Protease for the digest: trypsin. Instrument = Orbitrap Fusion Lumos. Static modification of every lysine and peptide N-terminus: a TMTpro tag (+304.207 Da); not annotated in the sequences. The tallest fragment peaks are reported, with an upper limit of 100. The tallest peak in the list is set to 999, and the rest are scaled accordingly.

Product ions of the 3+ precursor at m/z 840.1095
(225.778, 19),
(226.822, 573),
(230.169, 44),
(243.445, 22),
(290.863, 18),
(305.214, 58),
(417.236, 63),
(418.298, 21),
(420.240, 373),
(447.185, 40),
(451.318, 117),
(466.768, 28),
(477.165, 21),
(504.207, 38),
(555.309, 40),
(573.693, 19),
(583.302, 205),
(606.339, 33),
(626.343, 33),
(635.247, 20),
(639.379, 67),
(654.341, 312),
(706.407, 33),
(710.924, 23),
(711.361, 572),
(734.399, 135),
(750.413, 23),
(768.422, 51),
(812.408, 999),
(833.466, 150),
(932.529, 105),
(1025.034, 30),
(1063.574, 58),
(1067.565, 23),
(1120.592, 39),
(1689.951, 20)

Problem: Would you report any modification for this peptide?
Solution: No.

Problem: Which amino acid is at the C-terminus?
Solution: Lysine, i.e. K.

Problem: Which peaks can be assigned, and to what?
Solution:
- 305.214: intact tag
- 420.240: b1
- 447.185: int(PYAD)
- 451.318: y1
- 606.339: b3
- 639.379: y3
- 706.407: a5
- 734.399: b5
- 750.413: y4-18
- 768.422: y4
- 833.466: b6
- 932.529: b7
- 1063.574: b8
- 1067.565: y7
- 1120.592: b9

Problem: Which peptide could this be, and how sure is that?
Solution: DSVGAVVMGPYADLAEGMK (confidence 0.99)